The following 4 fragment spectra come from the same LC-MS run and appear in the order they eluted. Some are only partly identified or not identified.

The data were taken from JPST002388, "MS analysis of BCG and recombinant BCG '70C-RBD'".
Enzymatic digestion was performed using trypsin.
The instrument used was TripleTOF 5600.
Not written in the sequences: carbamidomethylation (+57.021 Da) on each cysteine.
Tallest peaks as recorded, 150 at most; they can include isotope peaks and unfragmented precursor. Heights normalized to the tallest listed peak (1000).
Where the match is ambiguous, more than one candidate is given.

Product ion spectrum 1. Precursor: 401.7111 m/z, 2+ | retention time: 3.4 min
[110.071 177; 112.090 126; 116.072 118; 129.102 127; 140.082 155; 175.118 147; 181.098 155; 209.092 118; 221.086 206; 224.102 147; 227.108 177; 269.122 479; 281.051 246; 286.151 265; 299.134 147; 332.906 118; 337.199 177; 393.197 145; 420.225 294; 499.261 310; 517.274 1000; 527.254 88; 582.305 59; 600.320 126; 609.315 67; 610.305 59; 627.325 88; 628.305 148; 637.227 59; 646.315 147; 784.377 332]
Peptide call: ERPSGTR
Probability correct: 0.90
Formula: C31H55N13O12
Intensity explained: 59%
Residues whose order the peaks leave open: S4-G5
Matched peaks: 175.118 = y1+; 420.225 = y4+; 517.274 = y5+; 337.199 = y6++; 286.151 = b2+; 527.254 = b5+; 628.305 = b6+; 499.261 = y5-H2O+; 269.122 = b2-NH3+; 227.108 = b4-NH3++; 610.305 = b6-H2O+; 600.320 = a6+; 393.197 = p-NH3++; 112.090 = imm R-NH3

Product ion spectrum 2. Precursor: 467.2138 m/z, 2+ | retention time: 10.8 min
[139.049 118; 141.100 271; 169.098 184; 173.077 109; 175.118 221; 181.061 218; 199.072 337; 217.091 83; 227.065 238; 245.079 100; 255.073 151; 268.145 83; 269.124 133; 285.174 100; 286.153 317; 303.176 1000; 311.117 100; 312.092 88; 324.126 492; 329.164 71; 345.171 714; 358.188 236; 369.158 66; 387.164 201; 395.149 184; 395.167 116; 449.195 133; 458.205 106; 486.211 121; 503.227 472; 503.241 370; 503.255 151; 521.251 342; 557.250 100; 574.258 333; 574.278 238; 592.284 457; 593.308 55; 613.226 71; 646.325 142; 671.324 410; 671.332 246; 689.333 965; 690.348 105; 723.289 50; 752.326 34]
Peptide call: unknown

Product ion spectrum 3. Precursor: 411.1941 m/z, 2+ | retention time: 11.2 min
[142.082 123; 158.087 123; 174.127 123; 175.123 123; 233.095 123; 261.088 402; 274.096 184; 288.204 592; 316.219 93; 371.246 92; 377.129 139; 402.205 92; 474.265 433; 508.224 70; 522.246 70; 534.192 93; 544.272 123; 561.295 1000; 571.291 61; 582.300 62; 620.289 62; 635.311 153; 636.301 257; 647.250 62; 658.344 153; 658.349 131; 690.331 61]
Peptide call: [Acetyl]-MSSIADR
Probability correct: 0.75
Matched peaks: 474.265 = y4+; 561.295 = y5+; 261.088 = b2+; 158.087 = y1-NH3+; 544.272 = y5-NH3+; 233.095 = a2+

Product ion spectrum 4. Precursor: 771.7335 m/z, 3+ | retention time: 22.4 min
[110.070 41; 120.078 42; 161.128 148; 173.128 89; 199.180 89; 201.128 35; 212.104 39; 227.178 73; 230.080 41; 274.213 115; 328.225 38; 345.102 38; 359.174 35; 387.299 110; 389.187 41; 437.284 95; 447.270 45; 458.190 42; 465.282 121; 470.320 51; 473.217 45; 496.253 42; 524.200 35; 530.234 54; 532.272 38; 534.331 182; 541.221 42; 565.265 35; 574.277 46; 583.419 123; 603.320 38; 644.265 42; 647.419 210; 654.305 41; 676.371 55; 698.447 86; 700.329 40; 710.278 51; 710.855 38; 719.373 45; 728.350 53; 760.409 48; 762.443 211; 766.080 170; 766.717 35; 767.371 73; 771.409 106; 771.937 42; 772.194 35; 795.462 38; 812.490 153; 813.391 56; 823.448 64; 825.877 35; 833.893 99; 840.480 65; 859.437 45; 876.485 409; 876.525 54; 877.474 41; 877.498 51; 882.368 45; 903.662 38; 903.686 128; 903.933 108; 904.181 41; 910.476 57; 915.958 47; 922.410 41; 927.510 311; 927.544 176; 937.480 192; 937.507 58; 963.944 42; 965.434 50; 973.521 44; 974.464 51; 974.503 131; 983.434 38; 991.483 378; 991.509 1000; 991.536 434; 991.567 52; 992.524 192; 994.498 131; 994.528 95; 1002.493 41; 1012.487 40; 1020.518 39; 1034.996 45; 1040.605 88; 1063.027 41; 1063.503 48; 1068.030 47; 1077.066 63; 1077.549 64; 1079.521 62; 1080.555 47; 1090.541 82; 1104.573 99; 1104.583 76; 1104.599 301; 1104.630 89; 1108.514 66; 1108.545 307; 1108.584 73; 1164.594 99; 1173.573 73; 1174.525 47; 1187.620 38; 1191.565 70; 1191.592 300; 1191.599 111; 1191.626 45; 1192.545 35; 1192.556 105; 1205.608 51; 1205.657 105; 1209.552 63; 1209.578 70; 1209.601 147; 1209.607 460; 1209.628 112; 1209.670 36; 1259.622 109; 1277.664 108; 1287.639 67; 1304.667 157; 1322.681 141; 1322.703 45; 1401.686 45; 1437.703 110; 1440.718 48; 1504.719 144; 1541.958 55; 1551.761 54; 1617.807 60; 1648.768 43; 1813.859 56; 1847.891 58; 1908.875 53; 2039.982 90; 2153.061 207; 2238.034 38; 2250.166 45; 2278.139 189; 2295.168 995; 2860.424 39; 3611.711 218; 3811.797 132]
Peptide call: unidentified